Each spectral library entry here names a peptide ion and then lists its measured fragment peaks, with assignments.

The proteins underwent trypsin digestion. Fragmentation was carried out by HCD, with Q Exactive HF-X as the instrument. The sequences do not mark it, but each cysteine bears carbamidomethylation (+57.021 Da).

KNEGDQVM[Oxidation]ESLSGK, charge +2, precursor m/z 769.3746
```text
101.109/43 "a1"
129.104/492 "y1-18"
130.088/34 "y1-17"
147.115/90 "y1"
186.126/46 "y2-18"
204.137/209 "y2"
226.123/73 "b2-17"
243.149/72 "b2"
244.095/39
250.097/545
260.109/53
291.170/304 "y3"
300.942/78
372.192/78 "b3"
374.154/66
378.189/36
390.974/45
404.256/75 "y4"
422.078/357
438.139/66
451.995/86
491.289/139 "y5"
502.046/77
504.059/63
510.230/79
518.101/244
520.057/216
537.216/65
538.221/146
544.245/112 "b5"
592.269/34
616.078/93
620.329/53 "y6"
634.088/49
637.285/49
671.167/174
672.301/35 "b6"
703.373/58 "y7-64"
705.332/35 "y13^2+"
728.363/52
728.861/135
737.373/1000 "p-64^2+"
743.365/46
751.851/43
752.365/56
760.370/134 "p-18^2+"
760.862/252 "p-17^2+"
767.370/111 "y7"
771.375/65 "b7"
860.461/119
866.438/47 "y8"
930.500/34 "y9-64"
994.499/82 "y9"
1047.449/37 "b9"
1102.544/45 "y11-64"
1134.476/35 "b10"
1166.550/122 "y11"
1231.585/41
1247.565/53 "b11"
1280.615/35
1295.598/87 "y12"
1334.598/39 "b12"
1345.627/50
1409.640/121 "y13"
```
Assignment confidence: very strong

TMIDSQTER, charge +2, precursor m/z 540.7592
```text
101.073/66 "imm. Q"
110.073/819
120.083/67
129.104/368
130.088/53
136.077/85
138.068/59
147.115/94
157.099/343
159.115/92
169.099/76
173.131/88
175.122/239 "y1"
176.023/89
182.048/71
183.079/49
187.110/317
200.106/163
201.126/46
205.103/453 "a2"
212.121/55
215.105/85
217.139/54
233.099/269 "b2"
235.122/53
257.142/429
260.200/58
262.061/88
263.072/52
274.191/1000
285.138/486
345.230/55
389.220/137
413.224/83
430.192/134
444.265/73
448.208/53
472.265/116
477.739/56
504.247/116
523.309/187
531.280/49
531.803/72
532.265/79
532.766/117
574.303/118
620.308/199 "y5"
632.307/66
654.334/75
673.379/79
735.337/374 "y6"
736.349/124
756.409/59
782.393/81
795.376/362
806.322/120
820.414/81
829.408/49
848.423/473 "y7"
850.453/70
881.462/113
942.448/248
950.505/46
951.509/152
```
Assignment confidence: very strong